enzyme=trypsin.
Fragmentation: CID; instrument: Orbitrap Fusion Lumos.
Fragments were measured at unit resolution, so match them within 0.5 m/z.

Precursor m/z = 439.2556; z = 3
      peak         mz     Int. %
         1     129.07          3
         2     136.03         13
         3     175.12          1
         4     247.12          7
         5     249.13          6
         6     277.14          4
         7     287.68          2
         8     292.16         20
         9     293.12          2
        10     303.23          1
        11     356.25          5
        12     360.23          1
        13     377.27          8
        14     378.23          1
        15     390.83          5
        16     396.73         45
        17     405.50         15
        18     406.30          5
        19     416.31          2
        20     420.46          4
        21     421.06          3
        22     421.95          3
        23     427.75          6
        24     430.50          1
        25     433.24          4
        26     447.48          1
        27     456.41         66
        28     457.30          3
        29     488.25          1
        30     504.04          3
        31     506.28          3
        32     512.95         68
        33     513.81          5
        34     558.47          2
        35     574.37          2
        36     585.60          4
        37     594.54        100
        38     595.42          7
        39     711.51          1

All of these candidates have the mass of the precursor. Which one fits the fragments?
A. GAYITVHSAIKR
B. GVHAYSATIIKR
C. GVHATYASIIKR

GAYITVHSAIKR (A). Per candidate, the matched b and y ions number 14 for A, 3 for B and 3 for C.

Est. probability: 0.99
Labelled peaks: 416.31 y3+ | 711.51 y6+ | 356.25 y6++ | 456.41 y8++ | 512.95 y9++ | 594.54 y10++ | 129.07 b2+ | 292.16 b3+ | 506.28 b5+ | 377.27 a4+ | 396.73 y10+++ or y7-H2O++ | 405.50 y7++ or b4+ | 136.03 Imm-Y